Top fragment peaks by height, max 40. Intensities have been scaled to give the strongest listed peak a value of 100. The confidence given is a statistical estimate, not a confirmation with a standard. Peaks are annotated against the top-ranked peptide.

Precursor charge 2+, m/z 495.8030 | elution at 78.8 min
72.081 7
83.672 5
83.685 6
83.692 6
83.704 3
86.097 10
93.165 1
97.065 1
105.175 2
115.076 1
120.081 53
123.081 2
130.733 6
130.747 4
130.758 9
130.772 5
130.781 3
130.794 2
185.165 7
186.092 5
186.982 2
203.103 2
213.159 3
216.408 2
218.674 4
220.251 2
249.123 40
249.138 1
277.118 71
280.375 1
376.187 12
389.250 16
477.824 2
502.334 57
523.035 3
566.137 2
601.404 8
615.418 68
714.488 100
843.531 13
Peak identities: 389.25: y3, 502.33: y4, 615.42: y5, 714.49: y6, 843.53: y7, 277.12: b2, 376.19: b3, 249.12: a2, 185.17: int VI-CO, 213.16: int VI, 72.08: V immonium, 86.10: L/I immonium, 120.08: F immonium
Assignment: FEVILTRI, 99%
Molecular formula: C47H79N11O12
Monoisotopic mass: 989.5910 Da
Intensity explained: 83%
Cleavages seen: 5 of 7

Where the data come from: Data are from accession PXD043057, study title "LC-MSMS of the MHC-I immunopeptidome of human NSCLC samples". The specimen is from Homo sapiens. Conditions of this sample: material: lung tumor tissue; clinical group: non-small cell lung carcinoma; extract: MHC class I immunoprecipitation (W6/32), eluted peptides. The peptides under study were measured in the absence of a protease digestion step. Data were collected on orbitrap.